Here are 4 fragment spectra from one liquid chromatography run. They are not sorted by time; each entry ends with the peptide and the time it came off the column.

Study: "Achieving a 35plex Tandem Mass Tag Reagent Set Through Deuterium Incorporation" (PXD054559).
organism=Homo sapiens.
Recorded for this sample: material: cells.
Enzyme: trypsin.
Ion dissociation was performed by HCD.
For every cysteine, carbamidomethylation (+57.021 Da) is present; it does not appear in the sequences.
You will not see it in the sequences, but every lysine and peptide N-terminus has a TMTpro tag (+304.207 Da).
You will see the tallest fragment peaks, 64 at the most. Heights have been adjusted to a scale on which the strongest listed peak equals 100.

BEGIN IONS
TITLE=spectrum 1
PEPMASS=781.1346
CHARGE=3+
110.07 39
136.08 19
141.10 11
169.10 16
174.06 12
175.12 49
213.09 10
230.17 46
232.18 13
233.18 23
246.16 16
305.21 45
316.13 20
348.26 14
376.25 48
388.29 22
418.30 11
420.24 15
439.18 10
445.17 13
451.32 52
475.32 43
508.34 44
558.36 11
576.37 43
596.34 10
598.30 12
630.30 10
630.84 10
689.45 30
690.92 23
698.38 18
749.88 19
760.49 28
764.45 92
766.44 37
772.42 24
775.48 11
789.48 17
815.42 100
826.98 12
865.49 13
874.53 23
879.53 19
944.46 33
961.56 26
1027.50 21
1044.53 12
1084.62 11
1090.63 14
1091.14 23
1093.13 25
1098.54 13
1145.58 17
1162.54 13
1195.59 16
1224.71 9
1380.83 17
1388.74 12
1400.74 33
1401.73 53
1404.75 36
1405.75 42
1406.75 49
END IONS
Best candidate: AVTIANSPSKPSEK
Confidence: 99%
Matched peaks:
  305.21 cleaved tag
  348.26 a1+
  376.25 b1+
  451.32 y1+
  475.32 b2+
  558.36 b3-H2O+
  576.37 b3+
  689.45 b4+
  690.92 y7++
  760.49 b5+
  764.45 y4+
  789.48 b10++
  826.98 y10++
  874.53 b6+
  961.56 b7+
  1380.83 y7+
Elution time: 36.2 minutes

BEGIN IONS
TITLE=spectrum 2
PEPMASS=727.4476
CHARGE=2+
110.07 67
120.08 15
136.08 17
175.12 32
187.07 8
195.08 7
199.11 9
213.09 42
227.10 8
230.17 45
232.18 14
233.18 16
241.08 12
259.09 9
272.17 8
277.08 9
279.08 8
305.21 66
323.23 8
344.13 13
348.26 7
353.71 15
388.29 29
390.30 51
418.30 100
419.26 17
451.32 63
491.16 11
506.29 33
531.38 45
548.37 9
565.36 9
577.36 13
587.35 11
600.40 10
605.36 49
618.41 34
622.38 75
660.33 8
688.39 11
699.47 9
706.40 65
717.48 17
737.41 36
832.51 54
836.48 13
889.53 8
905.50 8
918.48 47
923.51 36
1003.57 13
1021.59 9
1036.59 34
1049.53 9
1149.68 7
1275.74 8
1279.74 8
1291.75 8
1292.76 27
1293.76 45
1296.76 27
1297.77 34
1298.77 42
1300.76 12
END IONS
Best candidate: ILSVDGNK
Confidence: 99%
Matched peaks:
  305.21 cleaved tag
  390.30 a1+
  418.30 b1+
  451.32 y1+
  531.38 b2+
  565.36 y2+
  600.40 b3-H2O+
  605.36 y3-NH3+
  618.41 b3+
  622.38 y3+
  699.47 b4-H2O+
  717.48 b4+
  737.41 y4+
  832.51 b5+
  836.48 y5+
  889.53 b6+
  905.50 y6-H2O+
  923.51 y6+
  1003.57 b7+
  1036.59 y7+
Elution time: 48.1 minutes

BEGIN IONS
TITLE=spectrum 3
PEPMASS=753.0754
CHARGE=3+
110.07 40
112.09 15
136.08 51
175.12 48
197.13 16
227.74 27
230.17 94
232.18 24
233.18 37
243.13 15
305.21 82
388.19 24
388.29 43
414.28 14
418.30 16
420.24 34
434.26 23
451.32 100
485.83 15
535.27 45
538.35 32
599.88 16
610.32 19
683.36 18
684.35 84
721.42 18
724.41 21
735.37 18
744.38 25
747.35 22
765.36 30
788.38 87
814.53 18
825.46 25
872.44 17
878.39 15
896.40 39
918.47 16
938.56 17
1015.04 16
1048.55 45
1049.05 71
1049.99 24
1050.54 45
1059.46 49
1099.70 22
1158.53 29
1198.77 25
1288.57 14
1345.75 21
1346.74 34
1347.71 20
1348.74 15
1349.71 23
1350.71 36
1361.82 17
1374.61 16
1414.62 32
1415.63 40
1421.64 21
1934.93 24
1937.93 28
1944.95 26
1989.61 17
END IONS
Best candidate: DDETMYVESKK
Confidence: 99%
Matched peaks:
  136.08 Y immonium
  305.21 cleaved tag
  420.24 b1+
  451.32 y1+
  485.83 y3++
  535.27 b2+
  599.88 y5++
  747.35 b4-H2O+
  765.36 b4+
  878.39 b5-H2O+
  896.40 b5+
  1059.46 b6+
  1099.70 y4+
  1158.53 b7+
  1198.77 y5+
  1361.82 y6+
  1374.61 b9+
Elution time: 37.7 minutes

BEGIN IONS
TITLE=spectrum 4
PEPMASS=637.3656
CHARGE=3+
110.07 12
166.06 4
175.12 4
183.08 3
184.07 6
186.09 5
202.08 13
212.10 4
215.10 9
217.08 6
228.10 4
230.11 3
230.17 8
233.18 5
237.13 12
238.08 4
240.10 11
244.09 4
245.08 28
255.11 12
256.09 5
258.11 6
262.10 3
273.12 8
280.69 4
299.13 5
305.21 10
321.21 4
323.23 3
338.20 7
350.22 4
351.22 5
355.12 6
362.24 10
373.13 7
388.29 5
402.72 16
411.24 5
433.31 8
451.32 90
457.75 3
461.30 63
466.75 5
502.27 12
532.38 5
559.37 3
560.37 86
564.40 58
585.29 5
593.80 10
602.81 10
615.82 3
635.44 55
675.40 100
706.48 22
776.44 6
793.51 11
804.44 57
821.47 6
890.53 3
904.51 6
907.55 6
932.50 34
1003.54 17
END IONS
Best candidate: GVVDEQANSAALK
Confidence: 99%
Matched peaks:
  184.07 NS-H2O internal
  186.09 AN internal
  202.08 NS internal
  212.10 SAA-H2O internal
  215.10 VD internal
  217.08 DE-CO internal
  230.11 SAA internal
  240.10 EQ-H2O internal
  245.08 DE internal
  255.11 ANS-H2O internal
  258.11 EQ internal
  273.12 ANS internal
  305.21 cleaved tag
  355.12 DEQ-H2O internal
  362.24 b1+
  373.13 DEQ internal
  433.31 a2+
  451.32 y1+
  461.30 b2+
  532.38 a3+
  560.37 b3+
  564.40 y2+
  635.44 y3+
  675.40 b4+
  706.48 y4+
  776.44 a5+
  793.51 y5+
  804.44 b5+
  890.53 y6-NH3+
  904.51 a6+
  907.55 y6+
  932.50 b6+
  1003.54 b7+
Elution time: 37.1 minutes